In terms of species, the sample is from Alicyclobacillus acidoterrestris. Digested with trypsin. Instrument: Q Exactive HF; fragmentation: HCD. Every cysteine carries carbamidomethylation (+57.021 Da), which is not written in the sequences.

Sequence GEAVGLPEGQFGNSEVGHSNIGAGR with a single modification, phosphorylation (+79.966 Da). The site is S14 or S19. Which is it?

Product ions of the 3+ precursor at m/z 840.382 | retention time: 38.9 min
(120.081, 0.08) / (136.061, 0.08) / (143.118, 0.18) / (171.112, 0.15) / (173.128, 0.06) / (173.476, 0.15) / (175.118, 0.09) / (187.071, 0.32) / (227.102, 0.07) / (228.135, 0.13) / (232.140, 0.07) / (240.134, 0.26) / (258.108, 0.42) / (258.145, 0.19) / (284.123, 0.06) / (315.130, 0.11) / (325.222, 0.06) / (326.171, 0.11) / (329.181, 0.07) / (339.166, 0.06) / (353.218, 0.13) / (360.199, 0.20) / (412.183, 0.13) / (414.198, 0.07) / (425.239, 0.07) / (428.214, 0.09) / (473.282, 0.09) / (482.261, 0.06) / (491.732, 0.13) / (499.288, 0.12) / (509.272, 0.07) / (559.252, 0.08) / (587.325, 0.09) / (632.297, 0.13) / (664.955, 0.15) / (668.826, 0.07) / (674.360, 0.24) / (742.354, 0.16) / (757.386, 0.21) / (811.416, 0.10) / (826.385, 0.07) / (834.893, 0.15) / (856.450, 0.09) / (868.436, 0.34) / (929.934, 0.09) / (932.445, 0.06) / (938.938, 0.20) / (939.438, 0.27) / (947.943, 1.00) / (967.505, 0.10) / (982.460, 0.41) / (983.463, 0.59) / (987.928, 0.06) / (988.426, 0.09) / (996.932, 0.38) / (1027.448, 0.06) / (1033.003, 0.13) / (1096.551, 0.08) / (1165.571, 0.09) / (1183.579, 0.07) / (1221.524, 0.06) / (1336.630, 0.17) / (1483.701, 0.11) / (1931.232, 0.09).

A modification at S14 accounts for y7 at 674.360, y8 at 811.416 and y9 at 868.436, whereas one at S19 does not. The site turns out to be S14: GEAVGLPEGQFGNS(ph)EVGHSNIGAGR.

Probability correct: 99%
Marked peaks: 120.08 = F immonium, 143.12 = internal-AV-CO, 171.11 = internal-AV, 175.12 = y1, 187.07 = b2, 227.10 = internal-PE, 228.14 = internal-NI, 232.14 = y2, 258.11 = b3, 284.12 = internal-PEG, 315.13 = internal-EGQ, 339.17 = b4-H2O, 360.20 = y4, 412.18 = internal-PEGQ, 414.20 = b5, 473.28 = y5, 509.27 = b6-H2O, 559.25 = internal-PEGQF, 587.33 = y6, 668.83 = y14-H3PO4++, 674.36 = y7, 742.35 = y15-H3PO4++, 811.42 = y8, 834.89 = y17-H3PO4++, 868.44 = y9, 947.94 = y19-H3PO4++, 967.51 = y10, 987.93 = y19-H2O++, 988.43 = y19-NH3++, 996.93 = y19++, 1033.00 = y21-H3PO4++, 1096.55 = y11, 1165.57 = y12-H3PO4, 1336.63 = y14-H3PO4, 1483.70 = y15-H3PO4